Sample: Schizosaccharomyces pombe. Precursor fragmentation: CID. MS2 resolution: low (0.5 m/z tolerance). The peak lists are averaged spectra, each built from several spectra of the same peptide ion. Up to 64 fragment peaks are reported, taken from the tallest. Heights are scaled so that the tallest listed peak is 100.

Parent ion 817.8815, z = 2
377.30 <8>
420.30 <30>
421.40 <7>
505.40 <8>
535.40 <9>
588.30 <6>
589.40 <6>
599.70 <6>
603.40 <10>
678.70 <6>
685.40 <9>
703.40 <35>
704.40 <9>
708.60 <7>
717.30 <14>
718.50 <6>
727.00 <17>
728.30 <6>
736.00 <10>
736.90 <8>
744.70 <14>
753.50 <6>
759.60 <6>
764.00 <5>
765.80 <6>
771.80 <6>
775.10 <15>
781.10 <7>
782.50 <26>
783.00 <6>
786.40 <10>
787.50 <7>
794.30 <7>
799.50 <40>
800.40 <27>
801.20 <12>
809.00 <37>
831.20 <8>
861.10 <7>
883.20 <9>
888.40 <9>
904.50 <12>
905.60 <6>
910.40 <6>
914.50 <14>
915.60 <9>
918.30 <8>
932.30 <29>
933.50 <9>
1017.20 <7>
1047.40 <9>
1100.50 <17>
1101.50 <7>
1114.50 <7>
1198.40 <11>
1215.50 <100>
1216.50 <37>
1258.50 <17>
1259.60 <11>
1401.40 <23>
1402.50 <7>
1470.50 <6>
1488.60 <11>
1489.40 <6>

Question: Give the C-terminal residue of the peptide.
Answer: Lysine (K)

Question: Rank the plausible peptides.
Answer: YGRPNENTPADWSK [0.99]

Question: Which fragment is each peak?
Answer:
| m/z | ion |
|---|---|
| 377.30 | b3 |
| 420.30 | y3 |
| 421.40 | y3 M+1 |
| 535.40 | y4 |
| 588.30 | b5 |
| 703.40 | y6 |
| 704.40 | y6 M+1 |
| 717.30 | b6 |
| 786.40 | y7-H2O |
| 809.00 | prec-H2O++ |
| 831.20 | b7 |
| 918.30 | y8 |
| 932.30 | b8 |
| 1047.40 | y9 |
| 1100.50 | b10 |
| 1101.50 | b10 M+1 |
| 1198.40 | b11-NH3 |
| 1215.50 | b11 |
| 1216.50 | b11 M+1 |
| 1258.50 | y11 |
| 1259.60 | y11 M+1 |
| 1470.50 | b13-H2O |
| 1488.60 | b13 |
| 1489.40 | b13 M+1 |